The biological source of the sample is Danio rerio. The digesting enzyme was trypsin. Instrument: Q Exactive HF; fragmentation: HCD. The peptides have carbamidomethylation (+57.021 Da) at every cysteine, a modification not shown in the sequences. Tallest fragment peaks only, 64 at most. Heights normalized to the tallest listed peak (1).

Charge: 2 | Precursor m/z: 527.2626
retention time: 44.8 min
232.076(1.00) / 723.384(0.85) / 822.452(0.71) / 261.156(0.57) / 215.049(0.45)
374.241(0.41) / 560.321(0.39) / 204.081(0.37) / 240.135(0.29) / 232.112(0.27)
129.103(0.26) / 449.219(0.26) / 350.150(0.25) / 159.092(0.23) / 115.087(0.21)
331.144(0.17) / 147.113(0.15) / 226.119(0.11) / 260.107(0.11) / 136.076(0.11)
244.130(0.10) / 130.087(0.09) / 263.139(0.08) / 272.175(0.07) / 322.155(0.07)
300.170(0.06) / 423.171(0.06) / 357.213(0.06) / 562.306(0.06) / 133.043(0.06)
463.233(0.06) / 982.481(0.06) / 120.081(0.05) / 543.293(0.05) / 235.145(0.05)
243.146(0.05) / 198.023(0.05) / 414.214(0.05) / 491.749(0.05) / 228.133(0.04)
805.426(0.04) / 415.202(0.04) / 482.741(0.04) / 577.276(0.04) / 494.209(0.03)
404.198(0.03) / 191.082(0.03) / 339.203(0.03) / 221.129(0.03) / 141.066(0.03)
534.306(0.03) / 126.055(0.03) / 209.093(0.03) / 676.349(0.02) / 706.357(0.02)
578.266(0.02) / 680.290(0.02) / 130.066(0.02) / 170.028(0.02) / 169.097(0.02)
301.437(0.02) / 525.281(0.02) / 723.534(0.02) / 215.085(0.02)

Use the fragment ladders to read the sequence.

Given a precursor m/z of 527.2626 and a charge of 2+, the neutral mass equals 1052.511 Da.

y series | from C-terminus | start H2O + H+ (19.018):
y1 147.113: +128.095 = K
y2 261.156: +114.043 = N
y3 374.241: +113.085 = L/I
y4 560.321: +186.080 = W
y5 723.384: +163.063 = Y
y6 822.452: +99.068 = V
y7 982.481: +160.029 = C(+57.02)
MH+ exceeds the last y ion by 71.04, corresponding to A

Here is the b series, read from the N-terminus and starting from a proton (1.007):
b2 232.076: +231.069 = possibly A + C(+57.02)
b3 331.144: +99.068 = V
b4 494.209: +163.065 = Y
b5 680.290: +186.081 = W
Between the last b ion and the whole peptide (MH+ - H2O): 355.22 = an unresolved gap

Assigned peptide ACVYWLNK, theoretical mass 1052.511 Da. The mass differences alone cannot distinguish L from I.

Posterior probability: 99%
Fragment matches:
147.113,y(1)
261.156,y(2)
374.241,y(3)
560.321,y(4)
723.384,y(5)
822.452,y(6)
982.481,y(7)
491.749,y(7)++
232.076,b(2)
331.144,b(3)
494.209,b(4)
680.290,b(5)
129.103,y(1)-H2O
130.087,y(1)-NH3
243.146,y(2)-H2O
244.130,y(2)-NH3
357.213,y(3)-NH3
543.293,y(4)-NH3
706.357,y(5)-NH3
805.426,y(6)-NH3
204.081,a(2)
228.133,LN internal
232.112,CV-CO internal
235.145,VY-CO internal
260.107,CV internal
263.139,VY internal
272.175,WL-CO internal
300.170,WL internal
322.155,YW-CO internal
350.150,YW internal
414.214,WLN internal
423.171,CVY internal
449.219,VYW internal
463.233,YWL internal
562.306,VYWL internal
577.276,YWLN internal
133.043,C(cam) immonium
136.076,Y immonium
159.092,W immonium